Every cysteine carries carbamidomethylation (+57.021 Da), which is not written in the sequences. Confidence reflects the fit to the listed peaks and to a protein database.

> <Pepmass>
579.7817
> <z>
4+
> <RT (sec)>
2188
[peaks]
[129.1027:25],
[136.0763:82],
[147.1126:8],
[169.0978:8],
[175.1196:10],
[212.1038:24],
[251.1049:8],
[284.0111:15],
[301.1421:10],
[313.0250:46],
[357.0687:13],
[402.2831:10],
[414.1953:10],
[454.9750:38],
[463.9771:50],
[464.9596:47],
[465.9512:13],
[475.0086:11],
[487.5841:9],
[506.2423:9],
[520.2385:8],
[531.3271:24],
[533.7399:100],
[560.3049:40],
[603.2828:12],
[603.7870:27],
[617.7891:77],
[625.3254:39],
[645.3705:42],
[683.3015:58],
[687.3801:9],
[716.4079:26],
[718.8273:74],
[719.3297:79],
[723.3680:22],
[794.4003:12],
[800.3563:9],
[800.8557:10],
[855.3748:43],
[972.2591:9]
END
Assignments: y1 (175.1196) | y3 (402.2831) | y4 (531.3271) | y5 (645.3705) | y6 (716.4079) | y11^2 (625.3254) | y13^3 (487.5841) | b5 (603.2828) | b7 (855.3748) | b9^2 (533.7399) | b11^2 (617.7891) | b12^2 (683.3015) | b13^2 (718.8273) | b14^2 (800.3563) | int PA (169.0978) | int PN (212.1038) | imm Y (136.0763) | b13^2 iso1 (719.3297) | b14^2 iso1 (800.8557)
Candidate: GPYREDHPNPAMAYANEVKR at M+1
Confidence: 0.90
Alternatives: none
PTMs: none
Monoisotopic mass: 2314.0913 Da
Matched intensity: 63%
Residues the ladder does not order: G1-E5, D6-H7, P8-N9, P10-A11, V18-K19

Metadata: Taxon: Homo sapiens. Enzyme: trypsin. The fragmentation method was HCD.